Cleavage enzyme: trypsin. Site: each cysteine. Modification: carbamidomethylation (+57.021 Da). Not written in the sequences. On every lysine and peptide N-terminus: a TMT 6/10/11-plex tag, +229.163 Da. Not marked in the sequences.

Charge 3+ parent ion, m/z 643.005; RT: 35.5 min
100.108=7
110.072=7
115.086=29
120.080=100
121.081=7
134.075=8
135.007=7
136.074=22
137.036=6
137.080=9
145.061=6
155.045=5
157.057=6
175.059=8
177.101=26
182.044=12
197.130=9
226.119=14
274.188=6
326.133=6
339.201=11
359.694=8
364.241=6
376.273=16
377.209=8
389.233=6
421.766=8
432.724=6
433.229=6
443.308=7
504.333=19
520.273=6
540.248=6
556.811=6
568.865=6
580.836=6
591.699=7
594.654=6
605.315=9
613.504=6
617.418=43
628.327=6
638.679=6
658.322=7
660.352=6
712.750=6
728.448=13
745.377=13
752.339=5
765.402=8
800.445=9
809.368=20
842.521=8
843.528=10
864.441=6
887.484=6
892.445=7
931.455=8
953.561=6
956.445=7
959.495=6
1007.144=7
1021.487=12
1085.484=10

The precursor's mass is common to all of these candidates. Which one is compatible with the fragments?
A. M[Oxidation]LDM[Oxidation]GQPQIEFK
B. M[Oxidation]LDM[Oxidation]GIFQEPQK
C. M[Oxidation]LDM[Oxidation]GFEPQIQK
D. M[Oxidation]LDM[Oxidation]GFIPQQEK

C

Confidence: 0.99
Annotated peaks: 120.08 immonium F | 617.42 y3 | 809.37 b5 | 504.33 y2 | 376.27 y1 | 728.45 y4-NH3 | 745.38 b5-CH4SO | 1021.49 b7-CH4SO | 339.20 int(PQI) | 1085.48 b7 | 605.32 b3 | 842.52 y5 | 421.77 y5(2+) | 377.21 b1 | 956.45 b6 | 892.45 b6-CH4SO | 953.56 y6-H2O | 752.34 b4